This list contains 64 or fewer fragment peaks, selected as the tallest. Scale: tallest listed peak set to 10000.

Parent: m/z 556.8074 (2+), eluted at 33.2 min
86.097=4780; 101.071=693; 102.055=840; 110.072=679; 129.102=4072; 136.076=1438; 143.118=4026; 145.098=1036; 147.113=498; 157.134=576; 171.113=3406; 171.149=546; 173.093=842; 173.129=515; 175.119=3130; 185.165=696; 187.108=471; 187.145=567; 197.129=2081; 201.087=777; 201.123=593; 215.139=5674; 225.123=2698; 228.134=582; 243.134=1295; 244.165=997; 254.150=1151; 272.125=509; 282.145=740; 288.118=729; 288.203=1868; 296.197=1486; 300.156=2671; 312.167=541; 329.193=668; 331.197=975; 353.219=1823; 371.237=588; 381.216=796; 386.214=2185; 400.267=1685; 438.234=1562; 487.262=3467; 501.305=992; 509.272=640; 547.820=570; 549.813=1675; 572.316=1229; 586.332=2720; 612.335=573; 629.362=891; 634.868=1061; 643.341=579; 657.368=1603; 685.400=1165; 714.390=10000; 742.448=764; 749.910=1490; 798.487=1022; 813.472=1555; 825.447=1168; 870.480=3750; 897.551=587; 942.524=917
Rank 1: ELGVGAVTGPGR, probability 0.99
Mods: none
Theoretical neutral mass: 1111.5986 Da
Mass error: +1.5 ppm
Backbone bonds with an ion: 9 of 11
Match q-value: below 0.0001
Measured neutral mass: 1111.600 Da
Order not shown by the fragments: E1-L2, P10-G11
Fragment matches: 86.097 is imm L/I; 102.055 is a(1); 173.129 is internal-VT-CO; 175.119 is y(1); 201.123 is internal-VT; 215.139 is a(2); 225.123 is b(2)-H2O; 228.134 is internal-VGA; 243.134 is b(2); 282.145 is b(3)-H2O; 300.156 is b(3); 312.167 is y(3)-NH3; 329.193 is y(3); 381.216 is b(4)-H2O; 386.214 is y(4); 438.234 is b(5)-H2O; 487.262 is y(5); 509.272 is b(6)-H2O; 586.332 is y(6); 657.368 is y(7); 714.390 is y(8); 870.480 is y(10)
Probable co-eluting peptide: VAEAIQGLSPK, charge 2, m/z 556.82; its peaks: 147.113 is y(1); 171.113 is b(2); 244.165 is y(2); 331.197 is y(3); 501.305 is y(5); 612.335 is b(6); 629.362 is y(6); 742.448 is y(7); 942.524 is y(9)

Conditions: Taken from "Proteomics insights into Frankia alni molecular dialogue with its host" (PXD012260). Taxon: Frankia alni ACN14a. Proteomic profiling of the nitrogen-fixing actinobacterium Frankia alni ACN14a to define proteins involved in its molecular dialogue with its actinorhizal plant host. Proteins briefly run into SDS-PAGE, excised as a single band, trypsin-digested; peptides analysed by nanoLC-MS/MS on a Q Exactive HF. Sample details: strain: ACN14a. The digest was prepared with trypsin.